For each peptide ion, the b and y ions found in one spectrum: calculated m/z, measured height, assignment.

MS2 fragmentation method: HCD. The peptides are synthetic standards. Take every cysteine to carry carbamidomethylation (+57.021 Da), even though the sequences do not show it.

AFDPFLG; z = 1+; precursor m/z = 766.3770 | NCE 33
691.345,39% [b6+]
578.261,39% [b5+]
548.271,7% [y5+]
433.245,100% [y4+]
431.193,43% [b4+]
336.192,19% [y3+]
334.140,56% [b3+]
219.113,21% [b2+]
189.123,14% [y2+]

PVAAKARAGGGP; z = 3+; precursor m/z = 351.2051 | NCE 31
855.480,5% [y10+]
784.442,13% [y9+]
713.405,21% [y8+]
585.310,36% [y7+]
514.273,7% [y6+]
477.778,6% [y11++]
468.772,12% [b11++]
440.262,3% [b10++]
428.243,14% [y10++]
392.725,10% [y9++]
357.206,13% [y8++]
339.203,6% [b4+]
268.166,23% [b3+]
197.128,38% [b2+]
173.092,35% [y2+]
116.071,100% [y1+]

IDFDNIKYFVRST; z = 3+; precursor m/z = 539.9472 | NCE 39
1242.648,7% [y10+]
1127.621,9% [y9+]
1013.578,16% [y8+]
900.494,87% [y7+]
846.436,2% [b7+]
772.399,100% [y6+]
752.875,10% [y12++]
695.362,7% [y11++]
621.828,6% [y10++]
609.336,46% [y5+]
605.257,6% [b5+]
564.314,5% [y9++]
462.267,14% [y4+]
450.751,10% [y7++]
363.199,17% [y3+]
229.118,18% [b2+]
207.098,3% [y2+]
120.066,14% [y1+]